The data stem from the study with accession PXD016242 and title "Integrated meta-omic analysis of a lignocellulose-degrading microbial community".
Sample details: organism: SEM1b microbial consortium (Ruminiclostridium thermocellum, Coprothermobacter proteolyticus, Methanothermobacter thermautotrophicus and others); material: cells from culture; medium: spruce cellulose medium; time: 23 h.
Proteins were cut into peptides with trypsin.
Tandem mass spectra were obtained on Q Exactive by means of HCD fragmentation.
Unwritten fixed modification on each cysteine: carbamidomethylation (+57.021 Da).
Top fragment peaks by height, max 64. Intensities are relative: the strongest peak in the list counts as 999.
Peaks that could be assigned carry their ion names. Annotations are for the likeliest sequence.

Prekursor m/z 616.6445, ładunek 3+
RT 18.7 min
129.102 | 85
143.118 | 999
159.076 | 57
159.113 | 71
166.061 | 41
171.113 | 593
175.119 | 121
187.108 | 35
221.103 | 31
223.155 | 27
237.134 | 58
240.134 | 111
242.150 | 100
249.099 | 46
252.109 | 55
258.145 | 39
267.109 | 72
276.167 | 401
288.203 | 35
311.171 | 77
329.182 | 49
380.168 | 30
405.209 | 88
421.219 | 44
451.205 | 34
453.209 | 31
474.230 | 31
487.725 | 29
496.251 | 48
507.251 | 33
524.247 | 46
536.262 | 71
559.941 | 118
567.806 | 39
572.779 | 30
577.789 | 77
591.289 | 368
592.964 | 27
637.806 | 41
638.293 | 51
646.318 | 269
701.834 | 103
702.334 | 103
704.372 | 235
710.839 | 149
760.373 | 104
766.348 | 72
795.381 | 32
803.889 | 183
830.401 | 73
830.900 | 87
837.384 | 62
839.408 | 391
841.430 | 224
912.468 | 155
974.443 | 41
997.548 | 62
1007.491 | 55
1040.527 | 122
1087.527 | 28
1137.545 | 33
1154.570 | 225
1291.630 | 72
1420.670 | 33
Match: no peptide assigned